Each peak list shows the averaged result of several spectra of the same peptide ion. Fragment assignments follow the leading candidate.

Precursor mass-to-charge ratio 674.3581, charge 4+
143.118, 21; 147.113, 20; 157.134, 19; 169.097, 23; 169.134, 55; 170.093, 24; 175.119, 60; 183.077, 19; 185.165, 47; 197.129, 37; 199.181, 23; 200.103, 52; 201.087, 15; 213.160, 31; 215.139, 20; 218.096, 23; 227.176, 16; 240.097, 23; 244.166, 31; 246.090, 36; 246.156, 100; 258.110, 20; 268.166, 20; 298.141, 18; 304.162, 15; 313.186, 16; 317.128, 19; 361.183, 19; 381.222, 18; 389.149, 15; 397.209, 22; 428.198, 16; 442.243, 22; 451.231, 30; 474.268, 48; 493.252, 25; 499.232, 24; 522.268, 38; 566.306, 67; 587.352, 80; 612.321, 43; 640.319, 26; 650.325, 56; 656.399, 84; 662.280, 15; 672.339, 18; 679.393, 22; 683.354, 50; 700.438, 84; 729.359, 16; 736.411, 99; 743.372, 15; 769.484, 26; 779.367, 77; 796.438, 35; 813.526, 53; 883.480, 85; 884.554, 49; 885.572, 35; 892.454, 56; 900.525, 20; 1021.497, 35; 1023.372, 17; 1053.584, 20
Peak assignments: 147.113 -> y1 +K, 244.166 -> y2 +P, 381.222 -> y3 +H, 566.306 -> y5 +GQ, 679.393 -> y6 +I, 736.411 -> y7 +G, 883.480 -> y8 +F, 442.243 -> y8(2+), 1053.584 -> y10 +GI, 197.129 -> b2 +PV, 268.166 -> b3 +A, 428.198 -> b4 +C(cam), 499.232 -> b5 +A, 612.321 -> b6 +L, 683.354 -> b7 +A, 796.438 -> b8 +I, 729.359 -> b14(2+), 169.134 -> a2
Peptide: PVAC(cam)ALAIADKMDTLAGIFGIGQHPK
Certainty: confident, 99%
Other contenders: none in contention
Modified residues: carbamidomethylation on C4 | Calculated monoisotopic mass: 2693.4033 Da | Share of listed intensity explained: 30% | Protein: Glycine--tRNA ligase beta subunit (glyS, P00961)

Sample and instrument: The biological material was derived from Escherichia coli. The fragments were produced by HCD.